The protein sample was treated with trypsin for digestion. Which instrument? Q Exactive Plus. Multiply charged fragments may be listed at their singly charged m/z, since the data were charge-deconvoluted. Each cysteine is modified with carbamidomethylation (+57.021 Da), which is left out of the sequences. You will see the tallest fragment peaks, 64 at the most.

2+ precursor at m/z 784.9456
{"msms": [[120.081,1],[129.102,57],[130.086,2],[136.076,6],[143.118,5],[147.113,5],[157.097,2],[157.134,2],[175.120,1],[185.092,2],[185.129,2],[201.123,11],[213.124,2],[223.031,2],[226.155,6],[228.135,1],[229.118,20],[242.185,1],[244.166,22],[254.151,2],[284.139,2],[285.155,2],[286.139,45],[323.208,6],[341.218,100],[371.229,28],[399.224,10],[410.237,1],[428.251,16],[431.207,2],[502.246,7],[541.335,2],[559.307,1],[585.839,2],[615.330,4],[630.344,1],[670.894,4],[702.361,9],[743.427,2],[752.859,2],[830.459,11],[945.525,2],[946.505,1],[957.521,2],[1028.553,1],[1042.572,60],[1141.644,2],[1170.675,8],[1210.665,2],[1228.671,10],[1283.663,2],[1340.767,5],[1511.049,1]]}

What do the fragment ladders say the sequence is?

Converting the precursor at m/z 784.9456 (2+) to neutral mass gives 1567.877 Da.

The y series goes from the C-terminus, and its starting value is water plus a proton (19.018):
y1 147.113: +128.095 = K
y2 244.166: +97.053 = P
y3 341.218: +97.052 = P
y4 428.251: +87.033 = S
y5 541.335: +113.084 = L/I
y ion 945.525: +404.190 = an open gap
y ion 1042.572: +97.047 = P
y ion 1170.675: +128.103 = K
y ion 1340.767: +170.092 = a gap, perhaps A + V, or G + L/I
MH+ - last y ion: 228.12 = a gap, perhaps D + L/I, or E + V

b ladder (N-terminus first), start = proton (1.007):
b2 229.118: +228.111 = a gap, perhaps D + L/I, or E + V, or M + P
b3 286.139: +57.021 = G
b4 399.224: +113.085 = L/I
b ion 957.521: +558.297 = an open gap
b ion 1028.553: +71.032 = A
b ion 1141.644: +113.091 = L/I
b ion 1228.671: +87.027 = S
MH+ less water exceeds the last b ion by 322.20, corresponding to an open gap

Between the cleavages of b 957.521 and y 945.525, by the precursor mass: 333.15 = a gap, perhaps F + W

These singly charged ions give only part of the sequence: [228.111]GLKP[333.15]ALSPPK. L is written for L/I.

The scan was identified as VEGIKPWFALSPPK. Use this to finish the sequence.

VE weighs 228.111, for the gap of 228.111.
WF weighs 333.148, for the gap of 333.15.
The peptide's calculated mass is 1567.876 Da.

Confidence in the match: very strong, 99%
Fragment ions:
| m/z | ion |
|---|---|
| 120.081 | imm(F) |
| 129.102 | y1-H2O |
| 130.086 | y1-NH3 |
| 147.113 | y1 |
| 157.097 | SP-CO internal |
| 157.134 | AL-CO internal |
| 185.092 | SP internal |
| 185.129 | AL internal |
| 201.123 | a2 |
| 226.155 | y2-H2O |
| 229.118 | b2 |
| 242.185 | IK internal |
| 244.166 | y2 |
| 284.139 | PW internal |
| 286.139 | b3 |
| 323.208 | y3-H2O |
| 341.218 | y3 |
| 371.229 | a4 |
| 399.224 | b4 |
| 410.237 | y4-H2O |
| 428.251 | y4 |
| 431.207 | PWF internal |
| 502.246 | PWFA internal |
| 541.335 | y5 |
| 559.307 | KPWF internal |
| 585.839 | y10++ |
| 615.330 | PWFAL internal |
| 670.894 | y12++ |
| 702.361 | PWFALS internal |
| 945.525 | y8 |
| 957.521 | b8 |
| 1028.553 | b9 |
| 1042.572 | y9 |
| 1141.644 | b10 |
| 1170.675 | y10 |
| 1210.665 | b11-H2O |
| 1228.671 | b11 |
| 1340.767 | y12 |